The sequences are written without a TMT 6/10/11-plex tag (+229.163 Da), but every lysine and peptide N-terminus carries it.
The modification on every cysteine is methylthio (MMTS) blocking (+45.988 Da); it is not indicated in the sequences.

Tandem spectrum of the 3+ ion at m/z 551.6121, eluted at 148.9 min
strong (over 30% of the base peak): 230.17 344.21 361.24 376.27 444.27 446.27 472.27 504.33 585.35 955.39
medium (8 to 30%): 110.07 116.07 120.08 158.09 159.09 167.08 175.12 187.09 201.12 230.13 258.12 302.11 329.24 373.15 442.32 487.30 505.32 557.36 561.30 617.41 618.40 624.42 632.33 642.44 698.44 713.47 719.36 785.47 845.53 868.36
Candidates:
* NQLLSCSADGTIR [0.99]
Modified residues: only the fixed ones
Monoisotopic mass: 1651.8225 Da
Precursor error: -4.8 ppm
Intensity explained: 57%
Backbone bonds with an ion: 10 of 12
Measured neutral mass: 1651.814 Da
Residues the ladder does not order: G10-I12
Explained peaks: 175.12 y1, 446.27 y4, 561.30 y5, 632.33 y6, 719.36 y7, 868.36 y8, 955.39 y9, 344.21 b1, 472.27 b2, 585.35 b3, 698.44 b4, 785.47 b5, 158.09 y1-NH3, 444.27 a2, 557.36 a3, 201.12 int(LS), 230.17 intact tag

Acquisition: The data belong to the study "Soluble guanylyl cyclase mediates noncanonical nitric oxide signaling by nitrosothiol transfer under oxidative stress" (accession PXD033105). The study covers Mus musculus and Rattus norvegicus. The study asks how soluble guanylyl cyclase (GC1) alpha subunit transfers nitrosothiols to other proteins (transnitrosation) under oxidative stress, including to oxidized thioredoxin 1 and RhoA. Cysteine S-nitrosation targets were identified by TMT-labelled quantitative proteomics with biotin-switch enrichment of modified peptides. The digesting enzyme was trypsin. Measured on Q Exactive HF.